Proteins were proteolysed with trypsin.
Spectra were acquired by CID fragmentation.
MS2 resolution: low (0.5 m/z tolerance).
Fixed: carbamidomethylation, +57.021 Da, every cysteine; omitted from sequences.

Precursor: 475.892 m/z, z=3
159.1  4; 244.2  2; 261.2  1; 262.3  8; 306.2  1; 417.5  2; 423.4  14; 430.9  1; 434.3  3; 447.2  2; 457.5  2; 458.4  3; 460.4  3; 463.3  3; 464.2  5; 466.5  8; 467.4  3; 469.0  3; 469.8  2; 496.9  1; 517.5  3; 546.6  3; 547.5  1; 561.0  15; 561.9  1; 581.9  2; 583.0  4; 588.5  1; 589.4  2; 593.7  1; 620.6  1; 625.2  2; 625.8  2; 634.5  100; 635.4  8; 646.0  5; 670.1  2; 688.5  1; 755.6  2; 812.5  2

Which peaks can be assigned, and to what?
262.3	y2
434.3	y4
460.4	y8++
517.5	y9++
561.0	y10++
634.5	y11++
159.1	b2
583.0	b11++
423.4	b8-H2O++ or y11+++

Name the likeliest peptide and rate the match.
SAFSNLKDEGDSR
ID confidence: confident
Next best: none

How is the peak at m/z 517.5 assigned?
The ion y9++ gives the peak at m/z 517.5; it corresponds to the last 9 residues (NLKDEGDSR), charge 2+.

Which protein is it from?
Small ribosomal subunit protein mS35 mitochondrial conserved domain-containing protein (A0A8W8JKB5), residues 322 to 334.

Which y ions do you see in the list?
y2, y4, y8, y9, y10 and y11.